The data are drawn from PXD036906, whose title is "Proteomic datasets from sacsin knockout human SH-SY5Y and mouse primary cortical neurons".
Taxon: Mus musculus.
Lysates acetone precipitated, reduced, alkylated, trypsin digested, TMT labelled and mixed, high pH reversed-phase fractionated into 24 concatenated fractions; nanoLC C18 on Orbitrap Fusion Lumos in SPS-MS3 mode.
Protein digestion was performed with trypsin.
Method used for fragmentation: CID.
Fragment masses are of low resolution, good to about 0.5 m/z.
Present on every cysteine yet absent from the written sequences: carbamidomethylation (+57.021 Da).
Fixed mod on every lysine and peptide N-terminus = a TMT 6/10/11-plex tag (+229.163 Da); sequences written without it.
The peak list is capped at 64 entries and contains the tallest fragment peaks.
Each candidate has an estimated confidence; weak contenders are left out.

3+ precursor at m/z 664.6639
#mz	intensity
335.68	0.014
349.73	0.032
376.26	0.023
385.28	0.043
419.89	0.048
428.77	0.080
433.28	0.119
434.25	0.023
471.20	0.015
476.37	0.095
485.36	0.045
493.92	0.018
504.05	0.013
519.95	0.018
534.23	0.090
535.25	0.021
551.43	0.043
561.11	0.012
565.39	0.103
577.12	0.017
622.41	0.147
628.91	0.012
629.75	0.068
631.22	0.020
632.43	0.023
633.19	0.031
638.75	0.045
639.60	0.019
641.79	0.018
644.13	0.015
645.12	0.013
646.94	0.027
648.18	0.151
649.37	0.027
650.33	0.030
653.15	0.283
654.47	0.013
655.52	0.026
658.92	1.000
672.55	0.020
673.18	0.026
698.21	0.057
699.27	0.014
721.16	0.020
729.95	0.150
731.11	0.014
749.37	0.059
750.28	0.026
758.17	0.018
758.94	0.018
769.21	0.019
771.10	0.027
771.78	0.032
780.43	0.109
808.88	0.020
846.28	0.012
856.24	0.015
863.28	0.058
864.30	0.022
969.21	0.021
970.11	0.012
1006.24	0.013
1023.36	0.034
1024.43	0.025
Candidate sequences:
1. CNGHASLCNTNTGK (99%)
Formula: C74[13C]8H136N24[15N]2O27S2
Backbone bonds with an ion: 9 of 13
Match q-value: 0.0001
Protein: Attractin (Atrn, Q9WU60)
Position in protein: 1110-1123
Taxon: Mus musculus
Precursor neutral mass: 1990.970 Da
Residues the ladder does not order: C1-H4, T10-N11
Fragment annotation:
658.92 p-H2O^3
648.18 y4 or y10^2
729.95 b11^2
622.41 b9^2
433.28 y2
780.43 b12^2
565.39 b8^2
476.37 b7-H2O^2
534.23 y3
428.77 b6^2
749.37 y5
863.28 y6
698.21 b4
485.36 b7^2
385.28 b5^2
1023.36 y7
349.73 b4^2
750.28 y5 iso1
1024.43 y7 iso1
376.26 y1
434.25 y2 iso1
864.30 y6 iso1
535.25 y3 iso1
808.88 b13^2
699.27 b4 iso1